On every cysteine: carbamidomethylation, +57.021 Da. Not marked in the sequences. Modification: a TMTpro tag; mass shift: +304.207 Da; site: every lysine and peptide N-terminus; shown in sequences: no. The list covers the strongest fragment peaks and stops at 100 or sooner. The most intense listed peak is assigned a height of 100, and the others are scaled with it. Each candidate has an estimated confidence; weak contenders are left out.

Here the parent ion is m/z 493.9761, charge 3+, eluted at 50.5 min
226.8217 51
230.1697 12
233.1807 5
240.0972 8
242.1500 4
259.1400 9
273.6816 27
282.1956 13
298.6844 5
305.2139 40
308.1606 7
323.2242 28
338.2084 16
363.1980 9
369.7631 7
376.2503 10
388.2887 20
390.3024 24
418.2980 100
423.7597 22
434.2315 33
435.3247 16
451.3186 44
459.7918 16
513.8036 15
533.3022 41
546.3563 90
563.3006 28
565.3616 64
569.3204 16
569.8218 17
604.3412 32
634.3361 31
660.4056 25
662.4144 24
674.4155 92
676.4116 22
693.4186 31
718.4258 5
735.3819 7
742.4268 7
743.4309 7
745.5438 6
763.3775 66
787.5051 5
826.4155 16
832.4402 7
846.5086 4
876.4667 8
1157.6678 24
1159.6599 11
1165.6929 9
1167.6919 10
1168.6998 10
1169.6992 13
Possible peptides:
#1 IQQIQNK - 98%
Mods: only the fixed ones
Formula: C53[13C]14H116N14[15N]4O18
Calculated monoisotopic mass: 1478.9066 Da
Precursor mass error: -0.1 ppm
Backbone bonds with an ion: 6 of 6
Protein match: Putative aminopeptidase (Bd0755, Q6MPT6)
Residues whose order the peaks leave open: none
Ion assignments: 305.2139 = tag ion; 390.3024 = a1; 418.2980 = b1; 451.3186 = y1; 546.3563 = b2; 565.3616 = y2; 674.4155 = b3; 693.4186 = y3; 787.5051 = b4

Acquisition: Sample origin: Bdellovibrio bacteriovorus HD100. The sample: strain: HD100 and K-12 MG1655; material: cell pellet; genotype: wild type; medium: Ca/HEPES buffer. Protein digestion was performed with trypsin. Mass spectrometer used: Orbitrap Fusion Lumos.